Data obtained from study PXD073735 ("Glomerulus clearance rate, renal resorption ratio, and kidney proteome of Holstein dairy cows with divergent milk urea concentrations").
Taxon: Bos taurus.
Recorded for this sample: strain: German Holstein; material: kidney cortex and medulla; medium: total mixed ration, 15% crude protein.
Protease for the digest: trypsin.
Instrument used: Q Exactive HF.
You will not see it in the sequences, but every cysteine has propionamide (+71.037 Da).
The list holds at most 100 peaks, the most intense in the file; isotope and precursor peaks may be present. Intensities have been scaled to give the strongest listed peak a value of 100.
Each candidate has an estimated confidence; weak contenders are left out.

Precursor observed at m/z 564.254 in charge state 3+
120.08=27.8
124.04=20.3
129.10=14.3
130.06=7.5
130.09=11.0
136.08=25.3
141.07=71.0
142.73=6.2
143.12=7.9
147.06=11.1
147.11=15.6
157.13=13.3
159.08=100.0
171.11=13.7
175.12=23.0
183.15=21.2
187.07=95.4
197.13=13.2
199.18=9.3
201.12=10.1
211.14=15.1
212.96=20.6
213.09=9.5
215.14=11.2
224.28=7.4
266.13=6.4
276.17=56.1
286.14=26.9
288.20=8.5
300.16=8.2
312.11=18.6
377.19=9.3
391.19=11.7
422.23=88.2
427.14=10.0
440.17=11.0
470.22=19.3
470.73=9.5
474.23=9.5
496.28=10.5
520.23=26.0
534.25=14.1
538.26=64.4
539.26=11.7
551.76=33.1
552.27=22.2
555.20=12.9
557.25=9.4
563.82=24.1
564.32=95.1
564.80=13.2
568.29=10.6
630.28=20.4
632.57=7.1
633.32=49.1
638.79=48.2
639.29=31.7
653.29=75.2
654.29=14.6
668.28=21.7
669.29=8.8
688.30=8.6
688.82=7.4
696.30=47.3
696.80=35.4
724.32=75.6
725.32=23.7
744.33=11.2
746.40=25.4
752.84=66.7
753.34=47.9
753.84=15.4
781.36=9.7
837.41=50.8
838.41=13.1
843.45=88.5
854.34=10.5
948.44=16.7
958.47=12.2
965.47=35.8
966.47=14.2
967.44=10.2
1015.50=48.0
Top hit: GELDCHQLADSFRE (prob. 0.99)
Modified residues: only the fixed ones | Chemical formula: C70H107N21O26S | Backbone bonds with an ion: 9 of 13 | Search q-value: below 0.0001 | Precursor neutral mass: 1689.740 Da | Order not fixed by the main ion series: G1-E2, S11-E14
Matched peaks: 159.08 a2, 187.07 b2, 724.32 y6, 653.29 y5, 752.84 y12++, 538.26 y4, 837.41 y7, 638.79 y10++, 753.34 y12++ M+1, 696.30 y11++, 965.47 y8, 696.80 y11++ M+1, 551.76 y9++, 639.29 y10++ M+1, 120.08 F immonium, 725.32 y6 M+1, 552.27 y9++ M+1, 630.28 y10-NH3++, 312.11 int CH, 948.44 y8-NH3, 753.84 y12++ M+2, 654.29 y5 M+1, 966.47 y8 M+1, 838.41 y7 M+1, 555.20 int DCHQ, 744.33 y12-NH3++, 440.17 int CHQ, 854.34 b7, 967.44 b8, 427.14 int DCH, 474.23 y8-H2O++, 300.16 b3, 266.13 int HQ
Probably mixed in: IGDPLLEDTR/2 at m/z 564.80, with 171.11 b2, 175.12 y1, 276.17 y2, 286.14 b3, 391.19 y3, 496.28 b5, 520.23 y4, 633.32 y5, 746.40 y6, 843.45 y7, 1015.50 y9